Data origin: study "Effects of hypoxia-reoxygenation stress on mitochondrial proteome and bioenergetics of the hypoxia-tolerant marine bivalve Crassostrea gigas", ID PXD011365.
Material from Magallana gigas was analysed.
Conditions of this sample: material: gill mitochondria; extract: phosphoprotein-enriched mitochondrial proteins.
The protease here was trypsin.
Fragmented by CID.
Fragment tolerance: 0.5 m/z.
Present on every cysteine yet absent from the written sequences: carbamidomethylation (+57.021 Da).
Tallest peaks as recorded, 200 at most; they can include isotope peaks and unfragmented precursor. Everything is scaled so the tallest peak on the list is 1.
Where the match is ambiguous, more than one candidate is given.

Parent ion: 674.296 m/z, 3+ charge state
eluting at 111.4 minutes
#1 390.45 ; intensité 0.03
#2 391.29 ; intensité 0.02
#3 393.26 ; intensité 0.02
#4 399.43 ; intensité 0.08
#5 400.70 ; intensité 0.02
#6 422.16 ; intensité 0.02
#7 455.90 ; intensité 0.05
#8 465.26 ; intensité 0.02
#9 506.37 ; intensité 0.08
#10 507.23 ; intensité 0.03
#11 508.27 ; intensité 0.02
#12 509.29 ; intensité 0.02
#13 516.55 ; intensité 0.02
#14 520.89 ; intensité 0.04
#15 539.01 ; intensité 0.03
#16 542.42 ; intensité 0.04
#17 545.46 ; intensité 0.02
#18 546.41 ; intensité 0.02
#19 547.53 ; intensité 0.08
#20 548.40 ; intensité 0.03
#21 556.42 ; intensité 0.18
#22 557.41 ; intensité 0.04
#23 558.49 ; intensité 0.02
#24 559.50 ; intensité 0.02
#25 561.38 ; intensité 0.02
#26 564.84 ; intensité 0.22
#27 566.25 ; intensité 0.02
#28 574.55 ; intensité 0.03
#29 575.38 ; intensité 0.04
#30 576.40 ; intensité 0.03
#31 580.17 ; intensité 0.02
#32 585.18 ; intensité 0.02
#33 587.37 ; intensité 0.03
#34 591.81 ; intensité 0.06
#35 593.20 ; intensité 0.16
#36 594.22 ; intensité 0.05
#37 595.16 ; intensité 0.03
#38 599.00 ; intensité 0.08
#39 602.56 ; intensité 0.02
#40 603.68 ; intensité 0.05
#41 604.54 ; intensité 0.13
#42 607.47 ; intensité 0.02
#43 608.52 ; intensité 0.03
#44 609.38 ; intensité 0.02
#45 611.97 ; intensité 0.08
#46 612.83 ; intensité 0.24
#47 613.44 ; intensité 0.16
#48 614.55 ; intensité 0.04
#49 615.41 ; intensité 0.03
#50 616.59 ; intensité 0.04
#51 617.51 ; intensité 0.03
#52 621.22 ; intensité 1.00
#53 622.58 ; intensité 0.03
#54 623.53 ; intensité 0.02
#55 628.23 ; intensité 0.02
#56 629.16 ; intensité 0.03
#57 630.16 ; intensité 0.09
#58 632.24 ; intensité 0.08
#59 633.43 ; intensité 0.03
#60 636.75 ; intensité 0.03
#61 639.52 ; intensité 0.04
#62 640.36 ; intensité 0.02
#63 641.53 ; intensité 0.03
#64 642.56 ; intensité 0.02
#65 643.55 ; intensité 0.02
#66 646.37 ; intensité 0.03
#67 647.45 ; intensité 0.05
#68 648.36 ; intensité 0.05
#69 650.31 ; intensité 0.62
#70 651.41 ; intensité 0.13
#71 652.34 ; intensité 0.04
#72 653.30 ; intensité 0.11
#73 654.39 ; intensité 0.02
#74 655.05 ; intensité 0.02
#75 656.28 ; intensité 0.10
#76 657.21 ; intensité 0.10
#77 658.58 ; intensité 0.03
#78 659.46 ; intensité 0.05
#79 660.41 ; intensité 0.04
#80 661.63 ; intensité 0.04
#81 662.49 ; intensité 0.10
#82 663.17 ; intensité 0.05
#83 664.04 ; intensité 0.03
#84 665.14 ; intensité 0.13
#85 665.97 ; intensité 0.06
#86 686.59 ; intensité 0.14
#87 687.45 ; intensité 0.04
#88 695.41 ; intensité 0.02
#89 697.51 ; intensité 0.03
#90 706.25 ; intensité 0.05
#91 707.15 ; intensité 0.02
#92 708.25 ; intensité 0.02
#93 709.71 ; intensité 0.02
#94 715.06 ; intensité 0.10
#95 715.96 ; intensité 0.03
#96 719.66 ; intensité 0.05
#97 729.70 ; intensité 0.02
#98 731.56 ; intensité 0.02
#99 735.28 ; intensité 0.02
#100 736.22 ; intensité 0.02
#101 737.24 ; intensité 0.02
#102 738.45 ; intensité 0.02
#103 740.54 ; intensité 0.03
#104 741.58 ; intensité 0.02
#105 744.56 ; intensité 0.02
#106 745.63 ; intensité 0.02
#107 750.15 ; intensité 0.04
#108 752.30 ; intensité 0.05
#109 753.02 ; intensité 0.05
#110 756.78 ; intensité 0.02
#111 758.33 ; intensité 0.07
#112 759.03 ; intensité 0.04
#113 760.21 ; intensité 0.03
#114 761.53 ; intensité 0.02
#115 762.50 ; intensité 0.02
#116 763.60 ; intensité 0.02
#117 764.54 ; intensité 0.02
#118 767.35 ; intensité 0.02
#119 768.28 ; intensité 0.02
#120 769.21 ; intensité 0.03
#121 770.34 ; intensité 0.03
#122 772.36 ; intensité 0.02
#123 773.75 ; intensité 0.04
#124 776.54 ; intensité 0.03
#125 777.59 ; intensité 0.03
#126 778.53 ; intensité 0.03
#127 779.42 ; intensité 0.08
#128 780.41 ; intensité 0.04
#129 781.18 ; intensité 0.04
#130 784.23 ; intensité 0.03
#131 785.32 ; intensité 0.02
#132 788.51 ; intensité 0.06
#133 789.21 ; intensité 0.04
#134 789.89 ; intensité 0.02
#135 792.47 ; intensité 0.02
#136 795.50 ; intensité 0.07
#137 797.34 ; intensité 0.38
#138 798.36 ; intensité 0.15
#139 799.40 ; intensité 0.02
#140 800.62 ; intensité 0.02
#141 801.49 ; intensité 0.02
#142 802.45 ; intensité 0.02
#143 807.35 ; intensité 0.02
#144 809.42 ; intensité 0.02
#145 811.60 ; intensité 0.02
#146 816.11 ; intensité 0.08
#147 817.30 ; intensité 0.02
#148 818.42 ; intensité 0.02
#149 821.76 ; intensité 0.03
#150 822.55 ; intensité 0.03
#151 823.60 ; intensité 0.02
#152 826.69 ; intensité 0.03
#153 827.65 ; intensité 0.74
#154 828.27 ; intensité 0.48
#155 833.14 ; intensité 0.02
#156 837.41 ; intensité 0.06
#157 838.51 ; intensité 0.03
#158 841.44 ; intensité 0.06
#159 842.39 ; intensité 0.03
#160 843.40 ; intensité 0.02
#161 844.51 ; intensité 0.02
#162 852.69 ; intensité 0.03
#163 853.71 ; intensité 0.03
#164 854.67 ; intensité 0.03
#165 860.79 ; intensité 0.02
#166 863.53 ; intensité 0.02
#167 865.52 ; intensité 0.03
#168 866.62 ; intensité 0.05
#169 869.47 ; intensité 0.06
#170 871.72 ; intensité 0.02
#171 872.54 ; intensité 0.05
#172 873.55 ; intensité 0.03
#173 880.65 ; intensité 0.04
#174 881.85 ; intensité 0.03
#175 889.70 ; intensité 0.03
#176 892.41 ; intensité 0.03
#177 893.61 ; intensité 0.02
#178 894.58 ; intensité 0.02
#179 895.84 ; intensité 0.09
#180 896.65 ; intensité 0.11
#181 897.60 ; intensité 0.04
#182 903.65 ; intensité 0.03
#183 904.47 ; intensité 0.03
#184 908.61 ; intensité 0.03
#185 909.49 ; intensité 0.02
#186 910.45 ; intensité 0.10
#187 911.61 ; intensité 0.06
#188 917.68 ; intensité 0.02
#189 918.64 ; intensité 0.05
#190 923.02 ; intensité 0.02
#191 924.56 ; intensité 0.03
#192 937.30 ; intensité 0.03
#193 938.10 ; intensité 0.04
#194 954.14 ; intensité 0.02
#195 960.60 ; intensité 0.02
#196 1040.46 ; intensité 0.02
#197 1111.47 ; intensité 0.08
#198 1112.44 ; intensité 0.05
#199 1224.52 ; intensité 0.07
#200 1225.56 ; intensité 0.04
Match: YDWKDSNMALFGSDTDR
Match probability: 99%
Elemental formula: C87H125N23O31S | Calculated monoisotopic mass: 2019.8633 Da | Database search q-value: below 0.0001 | Protein match: Actin-modulator (CGI_10002689, K1PE57) | Organism: Magallana gigas | Residues whose order the peaks leave open: Y1-W3, K4-A9, G12-D14, T15-R17
Assignments: 465.26 b3 | 556.42 b9^2+ | 593.20 y5 or b4 | 612.83 b10^2+ | 632.24 y6-H2O | 633.43 y6-H2O 13C | 650.31 y6 | 651.41 y6 13C | 686.59 b11^2+ | 715.06 b12^2+ or y13^2+ | 797.34 y7 | 798.36 y7 13C | 816.11 b14^2+ | 910.45 y8 | 911.61 y8 13C | 1111.47 b9 | 1224.52 b10 | 1225.56 b10 13C